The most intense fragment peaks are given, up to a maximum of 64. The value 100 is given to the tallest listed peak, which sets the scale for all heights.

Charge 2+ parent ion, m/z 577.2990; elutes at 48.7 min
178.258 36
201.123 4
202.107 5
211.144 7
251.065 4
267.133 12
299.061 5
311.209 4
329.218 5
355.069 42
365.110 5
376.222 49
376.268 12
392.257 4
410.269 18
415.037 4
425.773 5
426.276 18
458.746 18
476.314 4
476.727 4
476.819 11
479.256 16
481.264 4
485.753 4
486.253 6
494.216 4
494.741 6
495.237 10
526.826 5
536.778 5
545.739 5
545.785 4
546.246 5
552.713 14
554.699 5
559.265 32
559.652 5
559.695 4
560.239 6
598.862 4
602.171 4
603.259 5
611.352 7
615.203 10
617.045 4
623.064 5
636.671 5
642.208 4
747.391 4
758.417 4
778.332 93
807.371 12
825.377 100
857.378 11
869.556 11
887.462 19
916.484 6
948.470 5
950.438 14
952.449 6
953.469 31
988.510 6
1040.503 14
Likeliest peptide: ISKPGQFETF
Certainty: confident, 99%
Formula: C54H80N12O16; Share of listed intensity explained: 28%; Backbone bonds with an ion: 7 of 9; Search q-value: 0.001; Species: Homo sapiens; Precursor neutral mass: 1152.583 Da; Order taken from the database: P4-Q6
Ion assignments:
178.258 36 ?
201.123 4 b2
202.107 5 ?
211.144 7 ?
251.065 4 ?
267.133 12 y2
299.061 5 ?
311.209 4 b3-H2O
329.218 5 b3
355.069 42 ?
365.110 5 ?
376.222 49 ?
376.268 12 ?
392.257 4 ?
410.269 18 ?
415.037 4 ?
425.773 5 ?
426.276 18 ?
458.746 18 ?
476.314 4 ?
476.727 4 ?
476.819 11 ?
479.256 16 ?
481.264 4 ?
485.753 4 b9-H2O(2+)
486.253 6 ?
494.216 4 ?
494.741 6 ?
495.237 10 ?
526.826 5 ?
536.778 5 ?
545.739 5 ?
545.785 4 ?
546.246 5 ?
552.713 14 ?
554.699 5 ?
559.265 32 ?
559.652 5 ?
559.695 4 ?
560.239 6 ?
598.862 4 ?
602.171 4 ?
603.259 5 ?
611.352 7 b6
615.203 10 ?
617.045 4 ?
623.064 5 ?
636.671 5 ?
642.208 4 ?
747.391 4 ?
758.417 4 b7
778.332 93 ?
807.371 12 y7-H2O
825.377 100 y7
857.378 11 ?
869.556 11 ?
887.462 19 b8
916.484 6 ?
948.470 5 ?
950.438 14 ?
952.449 6 ?
953.469 31 y8
988.510 6 b9
1040.503 14 y9

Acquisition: Derived from Homo sapiens. No protease digestion was performed before the peptides were measured. These are CID spectra acquired on Orbitrap Fusion Lumos.